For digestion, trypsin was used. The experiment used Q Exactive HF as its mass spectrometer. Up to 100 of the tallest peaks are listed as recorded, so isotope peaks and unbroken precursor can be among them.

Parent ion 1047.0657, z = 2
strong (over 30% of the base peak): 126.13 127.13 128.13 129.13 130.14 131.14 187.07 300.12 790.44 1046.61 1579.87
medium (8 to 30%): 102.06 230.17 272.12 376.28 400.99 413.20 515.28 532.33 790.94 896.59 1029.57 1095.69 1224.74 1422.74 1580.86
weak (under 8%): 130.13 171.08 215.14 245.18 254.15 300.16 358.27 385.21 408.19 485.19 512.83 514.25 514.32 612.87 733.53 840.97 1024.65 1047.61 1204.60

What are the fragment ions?
376.28,y1 +K(tmt)
733.53,y2 +K(tmt)
896.59,y3 +Y
1024.65,y4 +Q
1095.69,y5 +A
1224.74,y6 +E
1579.87,y9 +PEE
790.44,y9++
840.97,y10++ +T
171.08,b2 +(ac)-AG
300.12,b3 +E
413.20,b4 +L
514.25,b5 +T
358.27,y1-H2O
272.12,a3
385.21,a4
187.07,int. GE
215.14,int. LT
300.16,int. GEL
485.19,int. PEEE
102.06,imm. E
230.17,cleaved tag
126.13,tag reporter
127.13,tag reporter
128.13,tag reporter
129.13,tag reporter
130.13,tag reporter
130.14,tag reporter
131.14,tag reporter
790.94,y9++ isotope
1580.86,y9 isotope

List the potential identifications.
(ac)-AGELTPEEEAQYK(tmt)K(tmt) - 99%

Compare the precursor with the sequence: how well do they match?
Taking 1047.0620 as the calculated m/z, the error equals +3.6 ppm.

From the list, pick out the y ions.
y1, y2, y3, y4, y5, y6, y9 and y10.

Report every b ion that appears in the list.
b2, b3, b4 and b5.